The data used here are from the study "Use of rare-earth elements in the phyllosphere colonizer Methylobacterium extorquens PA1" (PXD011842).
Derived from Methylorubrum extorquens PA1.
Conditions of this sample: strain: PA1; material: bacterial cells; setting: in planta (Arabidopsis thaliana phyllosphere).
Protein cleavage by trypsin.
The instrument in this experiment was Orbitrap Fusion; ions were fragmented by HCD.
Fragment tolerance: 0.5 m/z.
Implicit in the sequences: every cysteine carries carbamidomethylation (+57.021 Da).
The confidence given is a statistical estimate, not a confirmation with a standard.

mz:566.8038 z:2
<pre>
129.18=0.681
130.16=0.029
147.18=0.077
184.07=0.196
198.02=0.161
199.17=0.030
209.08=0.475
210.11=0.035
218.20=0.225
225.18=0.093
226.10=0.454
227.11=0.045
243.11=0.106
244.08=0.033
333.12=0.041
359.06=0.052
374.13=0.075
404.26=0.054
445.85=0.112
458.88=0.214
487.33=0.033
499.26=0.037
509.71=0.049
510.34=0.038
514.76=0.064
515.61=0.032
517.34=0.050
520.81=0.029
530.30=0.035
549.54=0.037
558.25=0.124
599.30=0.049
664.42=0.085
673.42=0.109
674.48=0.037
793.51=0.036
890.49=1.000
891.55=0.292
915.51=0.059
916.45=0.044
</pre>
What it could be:
* NKPEFLADAK (prob. 99%)
Modifications: none; Elemental formula: C51H81N13O16; Mass error: +0.6 ppm; Cleavages seen: 8 of 9; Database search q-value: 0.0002; From protein: Aldehyde dehydrogenase (aldA, A0A1S1P1Q5); Location: 2-11; Protein's organism: Methylorubrum extorquens; Order not fixed by the main ion series: N1-K2
Peaks accounted for:
<pre>
129.18=0.681 y1-H2O
130.16=0.029 ?
147.18=0.077 y1
184.07=0.196 ?
198.02=0.161 ?
199.17=0.030 ?
209.08=0.475 ?
210.11=0.035 ?
218.20=0.225 y2
225.18=0.093 b2-H2O
226.10=0.454 b2-NH3
227.11=0.045 ?
243.11=0.106 b2
244.08=0.033 ?
333.12=0.041 y3
359.06=0.052 ?
374.13=0.075 ?
404.26=0.054 y4
445.85=0.112 y8²⁺
458.88=0.214 ?
487.33=0.033 ?
499.26=0.037 y5-H2O
509.71=0.049 ?
510.34=0.038 ?
514.76=0.064 ?
515.61=0.032 ?
517.34=0.050 y5
520.81=0.029 ?
530.30=0.035 ?
549.54=0.037 ?
558.25=0.124 ?
599.30=0.049 b5-NH3
664.42=0.085 y6
673.42=0.109 ?
674.48=0.037 ?
793.51=0.036 y7
890.49=1.000 y8
891.55=0.292 y8 13C
915.51=0.059 b8
916.45=0.044 b8 13C
</pre>